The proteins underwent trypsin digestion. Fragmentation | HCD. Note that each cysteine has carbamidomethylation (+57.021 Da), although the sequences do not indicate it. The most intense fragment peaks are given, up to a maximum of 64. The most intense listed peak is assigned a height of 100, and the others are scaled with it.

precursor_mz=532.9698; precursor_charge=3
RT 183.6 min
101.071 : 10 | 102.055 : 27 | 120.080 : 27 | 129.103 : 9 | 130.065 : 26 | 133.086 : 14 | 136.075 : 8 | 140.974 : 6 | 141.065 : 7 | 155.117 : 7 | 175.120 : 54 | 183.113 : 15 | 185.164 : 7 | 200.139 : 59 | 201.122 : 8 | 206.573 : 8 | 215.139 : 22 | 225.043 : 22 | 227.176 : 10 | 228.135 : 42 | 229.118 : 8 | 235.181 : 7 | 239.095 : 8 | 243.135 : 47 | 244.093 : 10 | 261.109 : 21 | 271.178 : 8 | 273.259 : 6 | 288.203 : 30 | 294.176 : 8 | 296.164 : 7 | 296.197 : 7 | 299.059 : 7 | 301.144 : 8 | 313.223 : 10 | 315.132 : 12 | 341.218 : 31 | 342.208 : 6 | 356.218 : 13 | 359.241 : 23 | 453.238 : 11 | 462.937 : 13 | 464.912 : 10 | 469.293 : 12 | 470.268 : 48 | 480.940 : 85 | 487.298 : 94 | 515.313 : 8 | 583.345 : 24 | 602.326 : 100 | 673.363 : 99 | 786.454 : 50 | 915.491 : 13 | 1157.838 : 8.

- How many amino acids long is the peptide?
  Residues: 14.

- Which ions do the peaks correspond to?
  Imm-Q (101.07); Imm-E (102.06); y1 (175.12); a2 (200.14); int(VE-CO) (201.12); int(LE-CO) (215.14); int(LL) (227.18); b2 (228.14); int(VE) (229.12); int(LE) (243.14); int(DQ) (244.09); y2-NH3 (271.18); y2 (288.20); a3 (313.22); int(ADQ) (315.13); b3 (341.22); int(LLE) (356.22); y3 (359.24); b4-NH3 (453.24); y4 (487.30); b5 (583.35); y5 (602.33); y6 (673.36); y7 (786.45); y8 (915.49)

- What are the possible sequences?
  NLLELVELADQALR, probability 99%

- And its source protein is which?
  Rotatin (RTTN, Q86VV8), residues 567 to 580.

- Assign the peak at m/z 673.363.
  The annotation at m/z 673.363 is y6, which stands for the last 6 residues (ADQALR), charge 1+.

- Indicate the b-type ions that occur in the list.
  b2, b3 and b5.

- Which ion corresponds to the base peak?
  The peak at m/z 602.326 is assigned to y5, which represents the last 5 residues (DQALR), charge 1+.